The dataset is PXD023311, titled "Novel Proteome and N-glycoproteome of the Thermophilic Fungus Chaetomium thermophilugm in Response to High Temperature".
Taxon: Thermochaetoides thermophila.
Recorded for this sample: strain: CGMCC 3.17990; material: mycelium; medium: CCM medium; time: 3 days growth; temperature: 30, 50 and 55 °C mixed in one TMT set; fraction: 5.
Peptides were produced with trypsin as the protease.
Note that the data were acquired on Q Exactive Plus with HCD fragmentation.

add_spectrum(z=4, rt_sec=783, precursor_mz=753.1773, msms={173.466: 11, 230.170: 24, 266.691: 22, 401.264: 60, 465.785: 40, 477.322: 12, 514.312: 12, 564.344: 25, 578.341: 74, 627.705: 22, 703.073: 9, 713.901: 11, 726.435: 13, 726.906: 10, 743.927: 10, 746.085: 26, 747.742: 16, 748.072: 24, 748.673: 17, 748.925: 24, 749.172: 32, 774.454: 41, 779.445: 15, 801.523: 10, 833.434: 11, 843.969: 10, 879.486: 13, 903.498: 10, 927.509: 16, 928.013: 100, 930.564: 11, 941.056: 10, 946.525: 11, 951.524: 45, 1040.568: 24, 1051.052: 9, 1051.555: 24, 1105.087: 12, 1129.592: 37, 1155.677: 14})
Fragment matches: 230.170 is whole tag; 401.264 is b3^2; 465.785 is b4^2; 477.322 is y2; 514.312 is b5^2; 578.341 is b6^2; 627.705 is b11^3; 703.073 is b13^3; 726.435 is int PAEAK[+229.1629]; 726.906 is b9^2; 743.927 is y9^2; 746.085 is b14^3; 748.673 is prec-18^4; 748.925 is prec-17^4; 749.172 is prec-17^4 isotope; 774.454 is y5; 779.445 is y10^2; 801.523 is b3; 843.969 is y11^2; 879.486 is y12^2; 903.498 is y6; 928.013 is y13^2; 930.564 is b4; 941.056 is b11^2; 1040.568 is y15^2; 1105.087 is y16^2; 1129.592 is y8; 1155.677 is b6
Candidates:
#1 [+229.1629]-VK[+229.1629]DEPQPAEAK[+229.1629]PEEPAETK[+229.1629] - 99%
Modifications: a TMT 6/10/11-plex tag on the N-terminus, a TMT 6/10/11-plex tag on K2, a TMT 6/10/11-plex tag on K11 and a TMT 6/10/11-plex tag on K19 | Calculated monoisotopic mass: 3008.6842 Da | Mass error: -1.3 ppm | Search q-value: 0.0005 | Precursor neutral mass: 3008.680 Da | Order taken from the database: V1-D3, P12-E13, P15-E17, T18-K19